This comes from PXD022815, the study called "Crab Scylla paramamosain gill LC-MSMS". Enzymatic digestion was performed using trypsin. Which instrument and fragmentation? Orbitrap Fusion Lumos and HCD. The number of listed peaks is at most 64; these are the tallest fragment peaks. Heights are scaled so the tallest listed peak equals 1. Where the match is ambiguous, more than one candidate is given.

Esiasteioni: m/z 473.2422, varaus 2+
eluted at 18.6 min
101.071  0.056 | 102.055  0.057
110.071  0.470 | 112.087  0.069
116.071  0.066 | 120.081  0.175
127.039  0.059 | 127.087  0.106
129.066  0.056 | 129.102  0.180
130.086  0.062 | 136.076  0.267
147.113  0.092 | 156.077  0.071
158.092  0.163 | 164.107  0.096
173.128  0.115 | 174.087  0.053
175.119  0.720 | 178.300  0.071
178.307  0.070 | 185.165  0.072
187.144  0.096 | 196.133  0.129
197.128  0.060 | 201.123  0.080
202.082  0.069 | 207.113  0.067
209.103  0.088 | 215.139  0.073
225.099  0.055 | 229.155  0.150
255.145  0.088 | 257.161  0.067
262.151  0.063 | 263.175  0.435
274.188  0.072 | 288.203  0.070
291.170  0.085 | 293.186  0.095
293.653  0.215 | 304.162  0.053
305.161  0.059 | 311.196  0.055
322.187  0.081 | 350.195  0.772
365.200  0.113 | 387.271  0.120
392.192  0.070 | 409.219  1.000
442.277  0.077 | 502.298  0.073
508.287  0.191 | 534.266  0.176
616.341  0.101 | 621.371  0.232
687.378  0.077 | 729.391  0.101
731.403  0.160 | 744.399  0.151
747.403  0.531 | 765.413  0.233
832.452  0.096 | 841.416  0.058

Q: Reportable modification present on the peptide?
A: None to report.

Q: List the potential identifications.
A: NSGANDIVR (prob. 99%)

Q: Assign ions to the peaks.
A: {"y_1 +R": 175.119, "y_2 +V": 274.188, "y_3 +I": 387.271, "y_4 +D": 502.298, "y_5 +N": 616.341, "y_6 +A": 687.378, "y_7 +G": 744.399, "b_2 +NS": 202.082, "y_1-NH3": 158.092, "y_2-NH3": 257.161, "a_2": 174.087, "immonium R-NH3": 112.087}

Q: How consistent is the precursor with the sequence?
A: The m/z calculates to 473.2411, so the error is +2.4 ppm.